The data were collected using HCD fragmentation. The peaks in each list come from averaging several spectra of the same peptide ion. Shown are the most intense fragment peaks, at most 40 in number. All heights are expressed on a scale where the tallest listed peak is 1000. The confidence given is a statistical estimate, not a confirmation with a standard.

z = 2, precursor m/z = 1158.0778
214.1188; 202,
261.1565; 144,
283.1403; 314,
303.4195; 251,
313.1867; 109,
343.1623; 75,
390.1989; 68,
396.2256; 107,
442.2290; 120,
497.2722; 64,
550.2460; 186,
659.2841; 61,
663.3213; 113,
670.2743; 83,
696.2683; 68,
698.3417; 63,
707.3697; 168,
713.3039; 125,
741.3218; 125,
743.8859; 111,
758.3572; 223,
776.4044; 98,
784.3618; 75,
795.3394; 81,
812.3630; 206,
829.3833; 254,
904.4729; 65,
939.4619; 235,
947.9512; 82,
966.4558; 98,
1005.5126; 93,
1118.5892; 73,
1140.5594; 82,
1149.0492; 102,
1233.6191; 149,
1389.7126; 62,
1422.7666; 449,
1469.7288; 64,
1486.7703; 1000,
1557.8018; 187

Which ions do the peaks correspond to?
214.1188,b2
313.1867,b3
343.1623,int. NVE
442.2290,b4
550.2460,y4
663.3213,y5
670.2743,b6-NH3
741.3218,b7-NH3
743.8859,y13++
758.3572,b7
776.4044,y6
812.3630,b8-NH3
829.3833,b8
904.4729,y7
1005.5126,y8
1118.5892,y9
1149.0492,p-H2O++
1233.6191,y10
1389.7126,y12
1422.7666,y13-CH4SO
1469.7288,y13-NH3
1486.7703,y13
1557.8018,y14

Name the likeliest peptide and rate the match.
#1 VNVEMNAAPGVDLTQLLNNM[Oxidation]R (prob. 0.99)